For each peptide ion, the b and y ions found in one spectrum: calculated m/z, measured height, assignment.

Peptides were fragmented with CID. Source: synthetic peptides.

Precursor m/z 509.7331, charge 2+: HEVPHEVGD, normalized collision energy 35
191.066	4	y2
267.109	12	b2
290.135	5	y3
300.648	15	b5(2+)
365.169	100	b6(2+)
366.177	7	b3
414.704	81	b7(2+)
419.177	3	y4
443.214	46	b8(2+)
463.230	3	b4
556.236	3	y5
600.289	11	b5
653.289	12	y6
729.331	15	b6
752.357	12	y7
881.400	5	y8

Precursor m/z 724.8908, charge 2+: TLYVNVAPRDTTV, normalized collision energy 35
215.139	3	b2
378.202	11	b3
477.271	8	b4
486.759	1	y9(2+)
536.293	2	y10(2+)
591.314	14	b5
615.828	4	b11(2+)
617.825	21	y11(2+)
666.351	38	b12(2+)
674.367	10	y12(2+)
688.362	100	y6
690.382	32	b6
759.400	89	y7
761.419	34	b7
858.468	19	y8
972.511	38	y9
1014.573	2	b9
1071.579	14	y10
1129.600	2	b10
1230.648	4	b11
1234.643	8	y11

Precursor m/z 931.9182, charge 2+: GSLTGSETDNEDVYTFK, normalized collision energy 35
294.181	7	y2
359.193	11	b4
395.229	42	y3
416.214	4	b5
503.246	27	b6
558.292	96	y4
616.278	4	y10(2+)
632.289	48	b7
657.361	20	y5
680.799	2	y11(2+)
724.315	4	y12(2+)
733.336	11	b8
752.826	2	y13(2+)
772.388	30	y6
803.349	66	y14(2+)
848.363	15	b9
859.891	56	y15(2+)
901.430	20	y7
962.406	1	b10
1015.473	31	y8
1091.449	9	b11
1130.500	55	y9
1206.476	9	b12
1231.548	100	y10
1305.544	31	b13
1360.590	45	y11
1447.622	24	y12
1468.607	20	b14
1504.644	33	y13
1569.655	14	b15
1605.692	7	y14
1716.724	12	b16

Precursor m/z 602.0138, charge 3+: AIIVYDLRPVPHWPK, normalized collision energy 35
185.128	6	b2
298.213	8	b3
397.281	5	b4
430.742	3	y7(2+)
472.782	10	b8(2+)
508.793	2	y8(2+)
560.344	2	b5
565.335	10	y9(2+)
567.304	2	y4
570.842	2	b10(2+)
622.849	4	y10(2+)
664.357	3	y5
675.371	3	b6
687.898	1	b12(2+)
704.380	34	y11(2+)
753.914	42	y12(2+)
763.425	1	y6
780.938	2	b13(2+)
788.455	2	b7
810.456	100	y13(2+)
860.478	17	y7
944.556	2	b8